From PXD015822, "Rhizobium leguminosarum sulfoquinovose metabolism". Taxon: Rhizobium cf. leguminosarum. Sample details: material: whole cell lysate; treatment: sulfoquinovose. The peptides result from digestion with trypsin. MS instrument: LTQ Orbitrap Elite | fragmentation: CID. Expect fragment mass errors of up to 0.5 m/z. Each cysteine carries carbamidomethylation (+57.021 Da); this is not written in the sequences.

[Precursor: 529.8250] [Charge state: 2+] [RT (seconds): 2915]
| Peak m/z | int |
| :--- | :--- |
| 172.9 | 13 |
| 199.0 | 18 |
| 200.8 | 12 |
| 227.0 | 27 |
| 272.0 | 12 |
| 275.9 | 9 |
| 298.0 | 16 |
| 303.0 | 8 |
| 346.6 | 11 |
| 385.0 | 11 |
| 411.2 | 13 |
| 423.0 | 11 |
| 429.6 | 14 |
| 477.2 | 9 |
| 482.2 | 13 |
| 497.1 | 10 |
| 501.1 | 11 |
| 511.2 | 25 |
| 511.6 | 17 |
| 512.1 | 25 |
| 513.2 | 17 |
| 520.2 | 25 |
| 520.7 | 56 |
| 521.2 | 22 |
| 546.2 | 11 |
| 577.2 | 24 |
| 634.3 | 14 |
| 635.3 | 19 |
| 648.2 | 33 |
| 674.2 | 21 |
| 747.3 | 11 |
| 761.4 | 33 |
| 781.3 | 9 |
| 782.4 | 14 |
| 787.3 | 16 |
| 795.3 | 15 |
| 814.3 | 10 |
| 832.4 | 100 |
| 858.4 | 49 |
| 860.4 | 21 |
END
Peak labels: y5 = 577.2, y6 = 648.2, y7 = 761.4, y8 = 832.4, b2 = 227.0, b3 = 298.0, b4 = 411.2, b5 = 482.2, y8-H2O = 814.3, b8-H2O = 795.3, a2 = 199.0, precursor-H2O(2+) = 520.7
First choice: ILALATETVK, probable, 90%
Formula: C48H87N11O15; Mass error: -2.7 ppm; Matched intensity: 45%; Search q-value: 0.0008; Precursor neutral mass: 1057.635 Da; Stretches of unproven order: T6-K10